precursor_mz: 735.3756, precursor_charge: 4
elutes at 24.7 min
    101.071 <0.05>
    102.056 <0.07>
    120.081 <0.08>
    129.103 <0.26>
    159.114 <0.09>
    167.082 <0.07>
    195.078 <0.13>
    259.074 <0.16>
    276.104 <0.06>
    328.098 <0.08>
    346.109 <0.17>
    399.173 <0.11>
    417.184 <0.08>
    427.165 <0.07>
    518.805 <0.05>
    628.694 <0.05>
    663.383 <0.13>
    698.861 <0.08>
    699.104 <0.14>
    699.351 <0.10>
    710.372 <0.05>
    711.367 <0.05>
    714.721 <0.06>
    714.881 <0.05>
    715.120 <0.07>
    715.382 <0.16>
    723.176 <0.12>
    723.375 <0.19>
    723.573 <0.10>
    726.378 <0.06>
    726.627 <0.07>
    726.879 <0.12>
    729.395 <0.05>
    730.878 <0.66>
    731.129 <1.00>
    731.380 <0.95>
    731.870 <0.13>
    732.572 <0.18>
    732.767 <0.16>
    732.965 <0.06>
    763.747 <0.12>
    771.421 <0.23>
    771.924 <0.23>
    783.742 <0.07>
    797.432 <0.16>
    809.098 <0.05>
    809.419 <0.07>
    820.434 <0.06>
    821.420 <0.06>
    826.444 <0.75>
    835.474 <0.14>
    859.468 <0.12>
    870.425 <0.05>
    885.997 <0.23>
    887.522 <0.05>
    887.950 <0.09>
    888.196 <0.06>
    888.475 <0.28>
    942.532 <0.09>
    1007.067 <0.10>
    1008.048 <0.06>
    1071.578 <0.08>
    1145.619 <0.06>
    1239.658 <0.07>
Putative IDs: {"QM[Oxidation]SVSTFEEITKSEPERSLTEPLRK": "very likely, 90%"}
PTMs: oxidation on M2 | Bond coverage: 12 of 24 | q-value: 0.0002 | Protein match: Large ribosomal subunit protein uL2 (rplB, A0A8S0WLR4) | Residues: 15-39 | Neutral mass: 2937.473 Da | Residues whose order the peaks leave open: Q1-M2, S13-E14, P15-K25
Fragment matches: prec-NH3^4+ = 731.129; prec-NH3^4+ isotope = 731.380; y21^3+ = 826.444; prec-H2O^4+ = 730.878; y23^3+ = 888.475; y1-H2O = 129.103; y15^2+ = 885.997; y13^2+ isotope = 771.924; y13^2+ = 771.421; b3-NH3 = 346.109; b2-NH3 = 259.074; y20^3+ = 797.432; y14^2+ = 835.474; y11^2+ = 663.383; y19^3+ = 763.747; y22^3+ = 859.468; y17^2+ = 1007.067; b12^2+ = 699.351; y16^2+ = 942.532; Imm-F = 120.081; y18^2+ = 1071.578; Imm-E = 102.056; b2 = 276.104; y18^3+ = 714.721; a1 = 101.071; y16^3+ = 628.694

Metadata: Origin (species): Acididesulfobacillus acetoxydans. The sample: strain: DSM 29876; material: cells; medium: anoxic basal medium with glycerol and yeast extract; time: mid-exponential phase; treatment: sulfate as electron acceptor (20 mM sulfate). Cleaved with trypsin. Instrument and fragmentation method: Orbitrap Exploris 480, HCD.